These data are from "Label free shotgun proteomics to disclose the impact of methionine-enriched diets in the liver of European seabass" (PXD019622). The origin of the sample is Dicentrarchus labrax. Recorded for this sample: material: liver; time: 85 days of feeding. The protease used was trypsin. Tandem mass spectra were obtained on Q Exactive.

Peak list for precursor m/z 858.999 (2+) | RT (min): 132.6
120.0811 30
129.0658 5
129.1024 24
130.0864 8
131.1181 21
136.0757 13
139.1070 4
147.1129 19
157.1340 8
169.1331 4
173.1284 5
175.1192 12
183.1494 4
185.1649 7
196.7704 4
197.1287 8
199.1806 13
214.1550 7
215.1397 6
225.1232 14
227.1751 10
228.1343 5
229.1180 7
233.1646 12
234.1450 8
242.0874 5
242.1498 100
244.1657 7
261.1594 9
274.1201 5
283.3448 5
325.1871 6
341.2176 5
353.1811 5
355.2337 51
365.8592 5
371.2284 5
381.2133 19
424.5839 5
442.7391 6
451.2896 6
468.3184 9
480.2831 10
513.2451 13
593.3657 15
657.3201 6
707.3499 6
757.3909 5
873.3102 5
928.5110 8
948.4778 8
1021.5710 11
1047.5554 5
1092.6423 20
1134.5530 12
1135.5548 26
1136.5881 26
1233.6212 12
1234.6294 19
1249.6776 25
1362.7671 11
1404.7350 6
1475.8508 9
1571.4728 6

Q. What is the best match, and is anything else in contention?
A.
1) IQLLIDSNQVLVFSK | 99%

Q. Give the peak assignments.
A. 147.1129: y1; 234.1450: y2; 381.2133: y3; 480.2831: y4; 593.3657: y5; 1021.5710: y9; 1136.5881: y10; 1249.6776: y11; 1362.7671: y12; 1475.8508: y13; 242.1498: b2; 355.2337: b3; 468.3184: b4; 129.1024: y1-H2O; 130.0864: y1-NH3; 225.1232: b2-NH3; 451.2896: b4-NH3; 214.1550: a2; 199.1806: int LL-CO; 227.1751: int LL; 228.1343: int QV; 229.1180: int ID; 341.2176: int QVL; 120.0811: immonium F

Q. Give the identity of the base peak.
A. Ion b2 is the peak at m/z 242.1498: the first 2 residues (IQ), charge 1+.

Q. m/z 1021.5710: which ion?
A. The ion y9 accounts for m/z 1021.5710: the last 9 residues (SNQVLVFSK), charge 1+.